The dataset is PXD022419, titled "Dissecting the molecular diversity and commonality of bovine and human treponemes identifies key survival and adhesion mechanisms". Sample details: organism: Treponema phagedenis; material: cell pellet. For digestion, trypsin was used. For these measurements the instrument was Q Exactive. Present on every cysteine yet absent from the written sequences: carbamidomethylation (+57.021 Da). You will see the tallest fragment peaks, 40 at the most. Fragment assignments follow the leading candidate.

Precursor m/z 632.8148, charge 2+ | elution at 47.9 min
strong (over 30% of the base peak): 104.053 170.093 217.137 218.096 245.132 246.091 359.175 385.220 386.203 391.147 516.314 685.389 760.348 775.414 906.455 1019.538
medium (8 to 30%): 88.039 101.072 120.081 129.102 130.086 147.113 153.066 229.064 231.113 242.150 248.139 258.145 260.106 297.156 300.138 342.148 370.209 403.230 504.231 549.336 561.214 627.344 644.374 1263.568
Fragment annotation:
y1 +K: 147.113
y3 +QQ: 403.230
y4 +I: 516.314
y5 +Q: 644.374
y6 +M: 775.414
y7 +M: 906.455
y8 +L: 1019.538
b2 +NM: 246.091
b3 +L: 359.175
y1-H2O: 129.102
y1-NH3: 130.086
y2-NH3: 258.145
y3-H2O: 385.220
y3-NH3: 386.203
y5-NH3: 627.344
b2-NH3: 229.064
b3-NH3: 342.148
a2: 218.096
int(ML-CO): 217.137
int(QI): 242.150
int(ML): 245.132
int(MQ): 260.106
int(QIQ): 370.209
int(MMQ): 391.147
int(LMMQ): 504.231
Imm-Q: 101.072
Imm-M: 104.053
Proposed peptide: NMLMMQIQQK (very high)
Modifications: none; Chemical formula: C52H93N15O15S3; Theoretical neutral mass: 1263.6138 Da; Precursor mass error: +1.0 ppm; Share of listed intensity explained: 72%; Cleavages seen: 7 of 9; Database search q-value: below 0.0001; Neutral mass: 1263.615 Da; Stretches of unproven order: N1-M2